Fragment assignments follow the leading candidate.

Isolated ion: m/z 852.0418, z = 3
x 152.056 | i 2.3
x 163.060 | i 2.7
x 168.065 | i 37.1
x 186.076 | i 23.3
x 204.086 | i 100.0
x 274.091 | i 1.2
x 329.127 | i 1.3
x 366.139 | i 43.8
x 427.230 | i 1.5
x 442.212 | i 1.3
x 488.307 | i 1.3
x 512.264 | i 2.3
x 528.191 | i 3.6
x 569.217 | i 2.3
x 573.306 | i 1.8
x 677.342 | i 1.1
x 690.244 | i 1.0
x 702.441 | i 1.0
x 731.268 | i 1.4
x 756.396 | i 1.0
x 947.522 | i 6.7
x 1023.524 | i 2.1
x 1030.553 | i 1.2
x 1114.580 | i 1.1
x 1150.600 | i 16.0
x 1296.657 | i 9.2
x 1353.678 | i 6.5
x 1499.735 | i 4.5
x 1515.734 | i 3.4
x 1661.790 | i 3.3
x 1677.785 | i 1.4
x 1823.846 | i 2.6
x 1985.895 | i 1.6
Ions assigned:
  488.307 y4
  702.441 y6
  573.306 b5
  329.127 b3-H2O
  442.212 b4-H2O
  168.065 ox HexNAc-2H2O
  186.076 ox HexNAc-H2O
  204.086 ox HexNAc
  366.139 ox HexHexNAc
  528.191 ox Hex2HexNAc
  677.342 Y2++
  947.522 Y0
  1150.600 Y1
  1296.657 Y1+Fuc
  1353.678 Y2
  1499.735 Y2+Fuc
  1515.734 Y3
  1677.785 Y4
Matches:
1) N(+1606.59)MTLLVEK	0.90
PTMs: an N-glycan of composition HexNAc4Hex4Fuc1 on N1; Precursor mass error: +0.4 ppm; Explained intensity: 90%; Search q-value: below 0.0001; Stretches of unproven order: N1-M2, T3-L4, V6-K8

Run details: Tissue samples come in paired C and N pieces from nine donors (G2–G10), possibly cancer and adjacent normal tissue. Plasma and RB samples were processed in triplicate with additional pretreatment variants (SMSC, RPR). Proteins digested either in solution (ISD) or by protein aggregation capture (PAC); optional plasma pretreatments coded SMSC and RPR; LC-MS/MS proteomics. The protein sample was treated with trypsin for digestion. Note that fragmentation was by HCD.